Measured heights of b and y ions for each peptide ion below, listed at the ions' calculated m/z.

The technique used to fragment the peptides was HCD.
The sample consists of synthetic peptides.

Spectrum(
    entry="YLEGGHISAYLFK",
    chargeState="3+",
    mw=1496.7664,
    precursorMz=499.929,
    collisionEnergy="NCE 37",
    ions={147.113: (0.81, "y_1"), 204.136: (0.05, "y_3^2"), 277.155: (0.27, "b_2"), 294.181: (1.00, "y_2"), 407.265: (0.21, "y_3"), 489.774: (0.18, "y_8^2"), 518.285: (0.05, "y_9^2"), 546.795: (0.17, "y_10^2"), 570.329: (0.14, "y_4"), 602.803: (0.10, "b_11^2"), 611.317: (0.08, "y_11^2"), 641.366: (0.13, "y_5"), 657.299: (0.06, "b_6"), 667.859: (0.06, "y_12^2"), 676.338: (0.02, "b_12^2"), 728.398: (0.63, "y_6"), 841.482: (0.36, "y_7"), 928.452: (0.37, "b_9"), 978.541: (0.03, "y_8"), 1035.562: (0.02, "y_9"), 1092.584: (0.06, "y_10"), 1221.626: (0.02, "y_11")}
)

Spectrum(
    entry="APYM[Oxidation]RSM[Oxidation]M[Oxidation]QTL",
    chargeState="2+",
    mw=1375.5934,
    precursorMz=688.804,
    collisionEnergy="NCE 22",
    ions={169.097: (0.06, "b_2"), 233.150: (0.07, "y_2"), 332.160: (0.04, "b_3"), 361.208: (0.04, "y_3"), 479.196: (0.04, "b_4"), 508.244: (0.05, "y_4"), 508.704: (0.02, "b_8^2"), 572.733: (0.40, "b_9^2"), 604.759: (0.13, "y_9^2"), 623.257: (1.00, "b_10^2"), 635.297: (0.07, "b_5"), 653.285: (0.33, "y_10^2"), 655.279: (0.03, "y_5"), 722.329: (0.03, "b_6"), 742.311: (0.03, "y_6"), 869.364: (0.05, "b_7"), 898.412: (0.04, "y_7"), 1016.400: (0.06, "b_8"), 1045.448: (0.04, "y_8"), 1144.458: (0.06, "b_9"), 1208.511: (0.07, "y_9")}
)

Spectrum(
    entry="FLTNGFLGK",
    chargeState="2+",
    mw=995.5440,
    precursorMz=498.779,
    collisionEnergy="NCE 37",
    ions={147.113: (0.58, "y_1"), 204.134: (0.72, "y_2"), 261.160: (0.60, "b_2"), 317.218: (0.85, "y_3"), 318.179: (0.12, "y_6^2"), 464.287: (0.15, "y_4"), 521.308: (0.41, "y_5"), 533.272: (0.08, "b_5"), 635.351: (0.31, "y_6"), 736.399: (1.00, "y_7"), 849.483: (0.13, "y_8")}
)

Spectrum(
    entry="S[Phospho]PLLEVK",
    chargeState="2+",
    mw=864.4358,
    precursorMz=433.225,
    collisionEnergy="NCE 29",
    ions={147.113: (0.35, "y_1"), 246.181: (0.61, "y_2"), 349.726: (0.63, "y_6^2"), 375.224: (0.19, "y_3"), 378.142: (0.06, "b_3"), 488.308: (1.00, "y_4"), 601.392: (0.55, "y_5"), 698.445: (0.38, "y_6")}
)

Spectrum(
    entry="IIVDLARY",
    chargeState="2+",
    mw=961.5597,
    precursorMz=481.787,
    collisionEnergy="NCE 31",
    ions={227.175: (0.19, "b_2"), 338.182: (0.01, "y_2"), 409.219: (0.04, "y_3"), 522.303: (0.28, "y_4"), 637.330: (0.28, "y_5"), 736.399: (1.00, "y_6"), 849.483: (0.17, "y_7")}
)

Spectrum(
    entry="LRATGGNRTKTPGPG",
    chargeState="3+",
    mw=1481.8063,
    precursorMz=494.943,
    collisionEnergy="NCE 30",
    ions={173.092: (0.71, "y_2"), 230.114: (0.14, "y_3"), 327.166: (0.36, "y_4"), 464.260: (0.07, "b_9^2"), 528.307: (0.21, "b_10^2"), 578.831: (0.29, "b_11^2"), 607.318: (0.14, "y_13^2"), 655.868: (1.00, "b_13^2")}
)

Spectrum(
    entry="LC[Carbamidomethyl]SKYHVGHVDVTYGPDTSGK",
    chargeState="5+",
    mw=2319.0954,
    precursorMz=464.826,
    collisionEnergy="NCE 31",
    ions={147.113: (0.39, "y_1"), 196.611: (0.05, "y_4^2"), 204.134: (0.43, "y_2"), 274.122: (0.24, "b_2"), 291.166: (0.52, "y_3"), 302.650: (0.61, "y_6^2"), 331.161: (0.06, "y_7^2"), 392.214: (0.62, "y_4"), 395.189: (0.06, "b_6^2"), 432.877: (0.57, "b_11^3"), 444.723: (0.05, "b_7^2"), 465.899: (0.10, "b_12^3"), 473.234: (0.03, "b_8^2"), 499.582: (0.24, "b_13^3"), 507.241: (0.82, "y_5"), 512.751: (0.07, "y_10^2"), 541.764: (0.15, "b_9^2"), 572.944: (0.08, "b_15^3"), 591.298: (0.28, "b_10^2"), 604.294: (0.29, "y_6"), 605.294: (0.13, "b_16^3"), 648.811: (1.00, "b_11^2"), 652.312: (0.05, "b_5"), 661.315: (0.16, "y_7"), 698.346: (0.46, "b_12^2"), 748.869: (0.49, "b_13^2"), 789.371: (0.05, "b_6"), 830.401: (0.06, "b_14^2"), 858.912: (0.03, "b_15^2"), 888.440: (0.07, "b_7"), 907.438: (0.03, "b_16^2"), 945.461: (0.03, "b_8"), 1024.495: (0.06, "y_10"), 1082.520: (0.03, "b_9")}
)

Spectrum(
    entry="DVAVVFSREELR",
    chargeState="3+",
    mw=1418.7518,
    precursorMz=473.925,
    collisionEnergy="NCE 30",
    ions={175.119: (0.05, "y_1"), 215.103: (0.14, "b_2"), 286.140: (0.05, "b_3"), 288.203: (0.11, "y_2"), 417.246: (0.02, "y_3"), 468.749: (0.06, "y_7^2"), 518.283: (0.21, "y_8^2"), 567.817: (0.22, "y_9^2"), 603.336: (1.00, "y_10^2")}
)

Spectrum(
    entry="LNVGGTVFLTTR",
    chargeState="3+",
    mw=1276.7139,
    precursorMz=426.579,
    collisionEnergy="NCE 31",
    ions={175.119: (0.51, "y_1"), 228.134: (0.93, "b_2"), 276.167: (0.19, "y_2"), 327.203: (0.28, "b_3"), 377.214: (0.72, "y_3"), 490.298: (0.79, "y_4"), 542.293: (0.16, "b_6"), 637.367: (1.00, "y_5"), 641.362: (0.12, "b_7"), 736.435: (0.14, "y_6"), 951.526: (0.09, "y_9")}
)

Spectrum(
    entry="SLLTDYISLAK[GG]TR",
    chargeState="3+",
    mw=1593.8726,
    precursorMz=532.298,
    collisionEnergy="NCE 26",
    ions={175.119: (0.05, "y_1"), 201.123: (0.67, "b_2"), 276.167: (0.17, "y_2"), 295.174: (0.07, "y_4^2"), 314.207: (0.12, "b_3"), 351.716: (0.08, "y_5^2"), 395.233: (0.11, "y_6^2"), 415.255: (0.03, "b_4"), 451.775: (0.04, "y_7^2"), 518.305: (0.35, "y_3"), 530.282: (0.05, "b_5"), 533.306: (0.15, "y_8^2"), 589.342: (0.79, "y_4"), 590.820: (0.11, "y_9^2"), 641.344: (0.36, "y_10^2"), 693.345: (0.19, "b_6"), 697.886: (0.74, "y_11^2"), 702.426: (0.29, "y_5"), 754.428: (0.02, "y_12^2"), 789.458: (1.00, "y_6"), 806.429: (0.05, "b_7"), 893.461: (0.03, "b_8"), 902.542: (0.20, "y_7"), 1006.546: (0.02, "b_9"), 1065.605: (0.05, "y_8"), 1180.632: (0.05, "y_9")}
)